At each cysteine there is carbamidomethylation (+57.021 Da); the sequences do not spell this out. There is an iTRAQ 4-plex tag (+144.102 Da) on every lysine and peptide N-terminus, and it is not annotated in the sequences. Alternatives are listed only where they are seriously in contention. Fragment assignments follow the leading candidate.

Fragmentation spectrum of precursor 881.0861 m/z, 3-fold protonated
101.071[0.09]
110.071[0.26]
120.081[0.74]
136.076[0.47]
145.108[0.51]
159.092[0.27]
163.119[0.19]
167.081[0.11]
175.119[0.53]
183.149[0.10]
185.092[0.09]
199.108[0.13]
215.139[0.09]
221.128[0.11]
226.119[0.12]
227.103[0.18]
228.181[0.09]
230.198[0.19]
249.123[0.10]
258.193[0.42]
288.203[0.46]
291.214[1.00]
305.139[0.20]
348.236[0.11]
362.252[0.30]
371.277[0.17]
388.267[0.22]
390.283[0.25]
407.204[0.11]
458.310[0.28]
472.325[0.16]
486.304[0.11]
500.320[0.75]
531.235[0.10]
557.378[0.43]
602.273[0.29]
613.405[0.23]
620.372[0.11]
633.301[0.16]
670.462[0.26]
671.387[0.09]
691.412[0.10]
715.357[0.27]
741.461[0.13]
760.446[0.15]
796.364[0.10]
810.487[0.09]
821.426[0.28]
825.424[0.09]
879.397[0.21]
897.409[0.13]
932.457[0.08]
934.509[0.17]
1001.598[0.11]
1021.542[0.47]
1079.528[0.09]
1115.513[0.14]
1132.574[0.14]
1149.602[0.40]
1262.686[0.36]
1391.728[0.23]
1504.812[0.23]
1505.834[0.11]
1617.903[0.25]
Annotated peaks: 291.214 y1 | 120.081 immonium F | 145.108 cleaved tag | 136.076 immonium Y | 390.283 y2 | 879.397 b6-H2O | 633.301 b4 | 1115.513 b8 | 897.409 b6 | 620.372 y4 | 407.204 b2 | 796.364 b5 | 691.412 y5
First choice: DFPEYTFAIADEEDYATEVK (prob. 0.90)
Mods: only the fixed ones; Formula: C115[13C]6H173N23[15N]2O41; Theoretical neutral mass: 2640.2363 Da; Mass error: +0.1 ppm; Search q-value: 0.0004; Source protein: Protein disulfide-isomerase A4 (Pdia4, P08003); Protein positions: 437-456; Neutral mass: 2640.236 Da; Order not shown by the fragments: D1-F2, P3-E4, F7-A8, I9-Y15, T17-E18

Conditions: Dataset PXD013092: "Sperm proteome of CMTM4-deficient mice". The sample analysed here came from Mus musculus. Sample conditions: material: sperm; itraq mix: Cmtm4 knockout and wild type. Proteolysis: trypsin. Which instrument? Q Exactive.